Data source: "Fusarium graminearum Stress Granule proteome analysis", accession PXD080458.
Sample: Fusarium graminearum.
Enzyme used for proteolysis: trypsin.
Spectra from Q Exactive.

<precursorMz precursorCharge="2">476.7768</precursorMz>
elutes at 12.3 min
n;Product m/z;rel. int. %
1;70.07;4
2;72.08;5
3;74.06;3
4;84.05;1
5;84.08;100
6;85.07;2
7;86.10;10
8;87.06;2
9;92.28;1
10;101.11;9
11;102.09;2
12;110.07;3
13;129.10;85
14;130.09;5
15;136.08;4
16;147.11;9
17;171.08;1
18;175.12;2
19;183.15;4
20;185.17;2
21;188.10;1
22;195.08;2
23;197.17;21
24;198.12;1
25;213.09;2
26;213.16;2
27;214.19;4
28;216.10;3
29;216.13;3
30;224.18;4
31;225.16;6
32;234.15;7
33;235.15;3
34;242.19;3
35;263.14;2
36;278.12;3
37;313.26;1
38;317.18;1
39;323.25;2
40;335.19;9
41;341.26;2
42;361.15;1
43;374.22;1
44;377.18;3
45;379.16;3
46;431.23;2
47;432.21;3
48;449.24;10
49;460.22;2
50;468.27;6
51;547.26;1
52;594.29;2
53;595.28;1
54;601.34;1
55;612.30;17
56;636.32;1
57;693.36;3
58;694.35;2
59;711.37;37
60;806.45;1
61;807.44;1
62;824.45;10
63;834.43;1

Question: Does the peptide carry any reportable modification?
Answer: No, there is none to report.

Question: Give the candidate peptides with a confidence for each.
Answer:
1. KIVYNTSK (confidence 99%)

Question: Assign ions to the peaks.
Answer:
72.08 immonium V
74.06 immonium T
84.08 immonium K-NH3
86.10 immonium L/I
87.06 immonium N
101.11 a1
129.10 y1-H2O
130.09 y1-NH3
136.08 immonium Y
147.11 y1
185.17 internal-IV-CO
188.10 internal-NT-CO
213.16 internal-IV
214.19 a2
216.10 internal-NT
216.13 y2-H2O
224.18 b2-H2O
225.16 b2-NH3
234.15 y2
235.15 internal-VY-CO
242.19 b2
263.14 internal-VY
278.12 internal-YN
313.26 a3
317.18 y3-H2O
323.25 b3-H2O
335.19 y3
341.26 b3
361.15 internal-YNT-H2O
377.18 internal-VYN
379.16 internal-YNT
431.23 y4-H2O
432.21 y4-NH3
449.24 y4
468.27 precursor-NH3++
594.29 y5-H2O
601.34 b5-NH3
612.30 y5
693.36 y6-H2O
711.37 y6
806.45 b7
824.45 y7

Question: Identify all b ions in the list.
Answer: b2, b3 and b7.

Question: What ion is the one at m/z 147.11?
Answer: The identity of the m/z 147.11 peak is y1: the last residue (K), charge 1+.